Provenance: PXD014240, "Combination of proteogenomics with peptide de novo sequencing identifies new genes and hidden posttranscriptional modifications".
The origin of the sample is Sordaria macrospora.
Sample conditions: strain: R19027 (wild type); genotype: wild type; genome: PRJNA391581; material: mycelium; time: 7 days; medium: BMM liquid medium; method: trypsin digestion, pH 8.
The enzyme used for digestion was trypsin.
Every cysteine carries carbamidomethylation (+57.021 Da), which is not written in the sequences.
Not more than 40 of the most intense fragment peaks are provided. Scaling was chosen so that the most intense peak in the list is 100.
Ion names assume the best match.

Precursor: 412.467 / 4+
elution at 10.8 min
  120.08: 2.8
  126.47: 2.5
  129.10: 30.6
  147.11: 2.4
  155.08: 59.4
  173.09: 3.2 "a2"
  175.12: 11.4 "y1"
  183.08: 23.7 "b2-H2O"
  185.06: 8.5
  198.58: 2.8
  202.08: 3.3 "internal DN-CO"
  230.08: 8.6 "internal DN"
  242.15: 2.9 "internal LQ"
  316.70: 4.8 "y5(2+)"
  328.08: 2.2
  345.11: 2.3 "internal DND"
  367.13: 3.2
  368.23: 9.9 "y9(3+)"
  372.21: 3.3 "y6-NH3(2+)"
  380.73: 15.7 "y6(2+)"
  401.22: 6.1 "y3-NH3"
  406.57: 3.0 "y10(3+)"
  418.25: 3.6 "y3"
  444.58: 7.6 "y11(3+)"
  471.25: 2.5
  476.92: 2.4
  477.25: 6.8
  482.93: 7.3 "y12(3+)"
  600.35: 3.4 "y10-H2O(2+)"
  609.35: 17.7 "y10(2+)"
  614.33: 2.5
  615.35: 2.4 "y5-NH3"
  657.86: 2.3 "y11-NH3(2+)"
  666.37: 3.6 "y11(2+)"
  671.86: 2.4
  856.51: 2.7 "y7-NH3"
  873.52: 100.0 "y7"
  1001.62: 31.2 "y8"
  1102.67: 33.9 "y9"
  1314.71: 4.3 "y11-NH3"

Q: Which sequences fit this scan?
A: EADNDTKLQTLSRR
Chance of being right: 99%

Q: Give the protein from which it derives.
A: Serine/threonine-protein phosphatase (SMACR_02648, A0A8S9A841), residues 541 to 554.

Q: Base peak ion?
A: m/z 873.52 is labelled y7, which refers to the last 7 residues (LQTLSRR), charge 1+.